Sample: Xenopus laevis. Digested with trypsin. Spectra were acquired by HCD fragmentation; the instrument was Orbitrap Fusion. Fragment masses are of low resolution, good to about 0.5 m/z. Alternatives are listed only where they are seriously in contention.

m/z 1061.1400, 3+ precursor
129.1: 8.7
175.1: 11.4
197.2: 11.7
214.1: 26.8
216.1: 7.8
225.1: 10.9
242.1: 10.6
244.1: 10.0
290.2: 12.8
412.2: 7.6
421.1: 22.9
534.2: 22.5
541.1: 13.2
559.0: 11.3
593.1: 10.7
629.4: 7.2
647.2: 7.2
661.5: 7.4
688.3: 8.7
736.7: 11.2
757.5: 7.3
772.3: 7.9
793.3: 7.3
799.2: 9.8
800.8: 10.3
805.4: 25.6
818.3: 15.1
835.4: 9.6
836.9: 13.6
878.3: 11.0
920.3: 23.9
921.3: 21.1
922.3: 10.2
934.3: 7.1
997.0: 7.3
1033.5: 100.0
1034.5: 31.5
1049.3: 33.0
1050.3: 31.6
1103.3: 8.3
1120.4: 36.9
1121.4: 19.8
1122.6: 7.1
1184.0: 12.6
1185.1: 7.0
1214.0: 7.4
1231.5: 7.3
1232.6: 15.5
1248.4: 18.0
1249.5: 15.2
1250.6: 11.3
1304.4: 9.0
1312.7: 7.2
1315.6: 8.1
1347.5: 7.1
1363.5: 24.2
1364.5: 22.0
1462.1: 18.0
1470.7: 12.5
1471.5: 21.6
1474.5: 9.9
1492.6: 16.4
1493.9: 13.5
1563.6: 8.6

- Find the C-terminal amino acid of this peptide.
  It is arginine (R).

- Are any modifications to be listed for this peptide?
  Modifications to report: none.

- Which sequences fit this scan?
  1. QLSTEQESKSEQDQAENEAEDSAILMDR (99%)

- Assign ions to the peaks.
  y1	175.1
a2	214.1
b2-NH3	225.1
b2	242.1
y2	290.2
b4-H2O	412.2
y3	421.1
y4	534.2
b5-H2O	541.1
y5	647.2
b12^2	688.3
b7-NH3	799.2
b14-H2O^2	800.8
y7	805.4
y8	920.3
y9	1049.3
y10-NH3	1103.3
y10	1120.4
y10 M+1	1121.4
y21^2	1184.0
y11-H2O	1231.5
b22^2	1232.6
y22^2	1248.4
y11	1249.5
y11 M+1	1250.6
b24-H2O^2	1315.6
a12	1347.5
y12	1363.5
y12 M+1	1364.5
y26^2	1470.7
y13-H2O	1474.5
y13	1492.6
y14	1563.6

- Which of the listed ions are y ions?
  y1, y2, y3, y4, y5, y7, y8, y9, y10, y11, y12, y13, y14, y21, y22 and y26.

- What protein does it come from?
  Eukaryotic translation initiation factor 3 subunit C (eif3c, Q4QR58), residues 525 to 552 (other genes whose proteins hold it: 3).

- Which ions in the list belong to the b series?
  b2, b12 and b22.